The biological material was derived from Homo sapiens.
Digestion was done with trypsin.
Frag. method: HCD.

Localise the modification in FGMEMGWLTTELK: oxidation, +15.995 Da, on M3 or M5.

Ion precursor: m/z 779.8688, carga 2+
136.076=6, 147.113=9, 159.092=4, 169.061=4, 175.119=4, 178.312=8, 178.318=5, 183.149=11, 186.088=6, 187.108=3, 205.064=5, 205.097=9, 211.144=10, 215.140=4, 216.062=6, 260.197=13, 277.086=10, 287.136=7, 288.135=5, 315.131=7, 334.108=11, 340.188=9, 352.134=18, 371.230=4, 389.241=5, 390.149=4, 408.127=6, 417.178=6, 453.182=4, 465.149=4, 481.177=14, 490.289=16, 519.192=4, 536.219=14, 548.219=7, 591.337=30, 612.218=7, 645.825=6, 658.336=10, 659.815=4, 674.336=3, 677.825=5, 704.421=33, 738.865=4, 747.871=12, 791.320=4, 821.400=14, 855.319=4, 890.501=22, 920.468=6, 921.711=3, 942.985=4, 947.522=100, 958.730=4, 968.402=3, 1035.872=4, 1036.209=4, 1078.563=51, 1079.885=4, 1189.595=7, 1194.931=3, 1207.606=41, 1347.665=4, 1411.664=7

The modification is placed on M3, which gives FGM[Oxidation]EMGWLTTELK. The ion evidence from b3 at 352.134, y9 at 1078.563 and y10 at 1207.606 matches a modified M3 and not a modification on M5.

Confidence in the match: 0.99
Annotated peaks:
147.113 y1
159.092 imm. W
205.064 internal-GM[Oxidation]
205.097 b2
215.140 internal-LT
260.197 y2
277.086 internal-M[Oxidation]E
288.135 b3-CH4SO
334.108 internal-GM[Oxidation]E
352.134 b3
371.230 y3-H2O
389.241 y3
408.127 internal-M[Oxidation]EM
417.178 b4-CH4SO
453.182 a4
465.149 internal-GM[Oxidation]EM
481.177 b4
490.289 y4
548.219 b5-CH4SO
591.337 y5
612.218 b5
645.825 y11-CH4SO²⁺
677.825 y11²⁺
704.421 y6
747.871 precursor-CH4SO²⁺
791.320 b7-CH4SO
855.319 b7
890.501 y7
947.522 y8
968.402 b8
1078.563 y9
1189.595 y10-H2O
1207.606 y10
1347.665 y12-CH4SO
1411.664 y12